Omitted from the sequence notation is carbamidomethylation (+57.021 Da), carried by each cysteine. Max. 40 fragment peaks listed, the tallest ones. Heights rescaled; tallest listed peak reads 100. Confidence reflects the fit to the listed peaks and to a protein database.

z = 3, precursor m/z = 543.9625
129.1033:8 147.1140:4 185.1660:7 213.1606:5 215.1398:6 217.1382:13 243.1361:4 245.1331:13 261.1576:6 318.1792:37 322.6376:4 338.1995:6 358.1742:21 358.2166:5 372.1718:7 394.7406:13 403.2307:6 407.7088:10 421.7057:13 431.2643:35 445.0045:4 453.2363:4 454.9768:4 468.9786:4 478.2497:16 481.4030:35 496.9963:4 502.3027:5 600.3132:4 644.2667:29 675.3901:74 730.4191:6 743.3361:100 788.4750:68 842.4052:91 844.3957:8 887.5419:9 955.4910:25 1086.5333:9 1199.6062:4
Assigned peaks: 147.1140 = y1, 261.1576 = y2, 318.1792 = y3, 431.2643 = y4, 675.3901 = y6, 338.1995 = y6²⁺, 788.4750 = y7, 394.7406 = y7²⁺, 887.5419 = y8, 644.2667 = b6, 322.6376 = b6²⁺, 743.3361 = b7, 372.1718 = b7²⁺, 842.4052 = b8, 421.7057 = b8²⁺, 955.4910 = b9, 478.2497 = b9²⁺, 1086.5333 = b10, 1199.6062 = b11, 600.3132 = b11²⁺, 129.1033 = y1-H2O, 185.1660 = int. VI-CO, 213.1606 = int. VI, 217.1382 = int. IM-CO, 245.1331 = int. IM, 358.2166 = int. IML
Candidates, best first:
1) AERGDDVVIMLLGNK (very strong, 99%)
Mods: none
Formula: C69H120N20O23S
Calculated mass: 1628.8556 Da
Bond coverage: 9 of 14
From protein: Ras-related protein Rab-41 (RAB41, Q5JT25)
Residues: 131-145
Measured neutral mass: 1628.866 Da
Stretches of unproven order: A1-D6

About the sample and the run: Species of origin: Homo sapiens. Protein cleavage by trypsin. Method used for fragmentation: HCD.